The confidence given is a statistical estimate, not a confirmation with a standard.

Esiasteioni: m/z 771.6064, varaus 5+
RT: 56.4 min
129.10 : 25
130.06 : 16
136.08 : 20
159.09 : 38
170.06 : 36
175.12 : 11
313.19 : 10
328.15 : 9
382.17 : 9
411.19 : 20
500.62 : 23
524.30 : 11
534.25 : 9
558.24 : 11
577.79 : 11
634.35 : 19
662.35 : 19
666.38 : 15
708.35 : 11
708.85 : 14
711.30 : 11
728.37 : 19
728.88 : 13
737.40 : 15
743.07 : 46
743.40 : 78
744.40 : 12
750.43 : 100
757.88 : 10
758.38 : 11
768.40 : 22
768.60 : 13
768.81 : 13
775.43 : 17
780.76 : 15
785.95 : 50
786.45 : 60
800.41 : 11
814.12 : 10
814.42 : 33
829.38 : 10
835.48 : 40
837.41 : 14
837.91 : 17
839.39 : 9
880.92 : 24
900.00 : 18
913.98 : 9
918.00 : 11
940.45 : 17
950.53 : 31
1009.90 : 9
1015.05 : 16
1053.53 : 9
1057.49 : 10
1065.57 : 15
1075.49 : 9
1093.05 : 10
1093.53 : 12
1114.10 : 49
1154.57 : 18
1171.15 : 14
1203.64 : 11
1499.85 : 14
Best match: WPTETDVSSAKNVVLPTETEVAPAKDVTLLKETER
Estimated confidence: near certain
Close rivals: -
Elemental formula: C169H277N43O59 | Mass error: -1.1 ppm | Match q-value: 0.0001 | Protein's organism: Homo sapiens | Neutral mass: 3852.996 Da | Stretches of unproven order: W1-V7, S8-V13, P23-A24, K25-L29, E32-E34
Annotation:
129.10 : 25 ?
130.06 : 16 ?
136.08 : 20 ?
159.09 : 38 imm W
170.06 : 36 ?
175.12 : 11 y1
313.19 : 10 int. NVV
328.15 : 9 int. PTE
382.17 : 9 ?
411.19 : 20 ?
500.62 : 23 y13³⁺
524.30 : 11 y14³⁺
534.25 : 9 y4
558.24 : 11 int. PTETE
577.79 : 11 ?
634.35 : 19 ?
662.35 : 19 y5
666.38 : 15 y11²⁺
708.35 : 11 b13²⁺
708.85 : 14 b13²⁺ iso1
711.30 : 11 ?
728.37 : 19 ?
728.88 : 13 ?
737.40 : 15 ?
743.07 : 46 y20³⁺
743.40 : 78 y20³⁺ iso1
744.40 : 12 ?
750.43 : 100 y13²⁺
757.88 : 10 b14²⁺
758.38 : 11 b14²⁺ iso1
768.40 : 22 ?
768.60 : 13 ?
768.81 : 13 ?
775.43 : 17 y6
780.76 : 15 y21³⁺
785.95 : 50 y14²⁺
786.45 : 60 y14²⁺ iso1
800.41 : 11 ?
814.12 : 10 ?
814.42 : 33 b15²⁺
829.38 : 10 b7
835.48 : 40 y15²⁺
837.41 : 14 ?
837.91 : 17 ?
839.39 : 9 ?
880.92 : 24 ?
900.00 : 18 y16²⁺
913.98 : 9 ?
918.00 : 11 ?
940.45 : 17 ?
950.53 : 31 y17²⁺
1009.90 : 9 ?
1015.05 : 16 y18²⁺
1053.53 : 9 ?
1057.49 : 10 ?
1065.57 : 15 y19²⁺
1075.49 : 9 ?
1093.05 : 10 ?
1093.53 : 12 ?
1114.10 : 49 y20²⁺
1154.57 : 18 ?
1171.15 : 14 ?
1203.64 : 11 ?
1499.85 : 14 y13

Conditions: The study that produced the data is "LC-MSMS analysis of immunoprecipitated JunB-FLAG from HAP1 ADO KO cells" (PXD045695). The origin of the sample is Homo sapiens. The sample: strain: HAP1; material: cells; genotype: ADO knockout, transfected with JUNB-FLAG plasmid; health: chronic myelogenous leukemia derived cell line; treatment: non-targeting control siRNA; dose: 25 nM siRNA; medium: IMDM; extract: JUNB-FLAG immunoprecipitation (Flag-Trap), Arg-C digest. Instrument = Orbitrap Eclipse; fragmentation = HCD.